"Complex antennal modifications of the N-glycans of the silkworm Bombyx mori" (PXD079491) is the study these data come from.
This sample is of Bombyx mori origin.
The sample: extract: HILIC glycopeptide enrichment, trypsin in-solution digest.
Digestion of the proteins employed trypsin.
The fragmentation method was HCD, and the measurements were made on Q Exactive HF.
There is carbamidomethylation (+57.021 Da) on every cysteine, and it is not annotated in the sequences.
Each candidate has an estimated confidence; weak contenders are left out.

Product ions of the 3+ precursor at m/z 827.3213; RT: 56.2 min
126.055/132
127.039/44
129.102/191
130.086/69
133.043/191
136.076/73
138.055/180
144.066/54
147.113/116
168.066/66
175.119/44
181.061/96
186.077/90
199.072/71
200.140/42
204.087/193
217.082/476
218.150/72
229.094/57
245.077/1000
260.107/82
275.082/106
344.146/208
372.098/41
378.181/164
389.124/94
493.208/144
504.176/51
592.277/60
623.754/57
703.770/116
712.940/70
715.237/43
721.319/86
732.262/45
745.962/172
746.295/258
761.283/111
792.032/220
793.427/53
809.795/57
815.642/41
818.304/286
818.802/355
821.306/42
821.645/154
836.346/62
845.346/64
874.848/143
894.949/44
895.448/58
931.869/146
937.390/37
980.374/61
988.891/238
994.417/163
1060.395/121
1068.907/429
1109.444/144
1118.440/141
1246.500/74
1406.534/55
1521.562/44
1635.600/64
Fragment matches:
mz,ion
147.113,y1+
218.150,y2+
378.181,y3+
493.208,y4+
592.277,y5+
721.319,y6+
836.346,y7+
937.390,y8+
994.417,y9+
1109.444,y10+
1246.500,y11+
623.754,y11++
1406.534,y12+
703.770,y12++
1521.562,y13+
761.283,y13++
1635.600,y14+
818.304,y14++
874.848,y15++
931.869,y16++
988.891,y17++
1068.907,y18++
712.940,y18+++
1118.440,y19++
745.962,y19+++
245.077,b2+
344.146,b3+
504.176,b4+
732.262,b6+
845.346,b7+
129.102,y1-H2O+
130.086,y1-NH3+
200.140,y2-H2O+
809.795,y14-NH3++
980.374,y17-NH3++
1060.395,y18-NH3++
715.237,b6-NH3+
217.082,a2+
821.645,prec-NH3+++
229.094,internal NN
260.107,internal VC
275.082,internal CN
389.124,internal CNN
133.043,imm(C(cam))
746.295,y19+++ iso1
818.802,y14++ iso1
Rank 1: DEVCNNINDCHDGTDEVDCAK
Certainty: 0.99
Modified residues: only the fixed ones | Calculated monoisotopic mass: 2478.9322 Da | Precursor mass error: +4.0 ppm | Observed mass: 2478.942 Da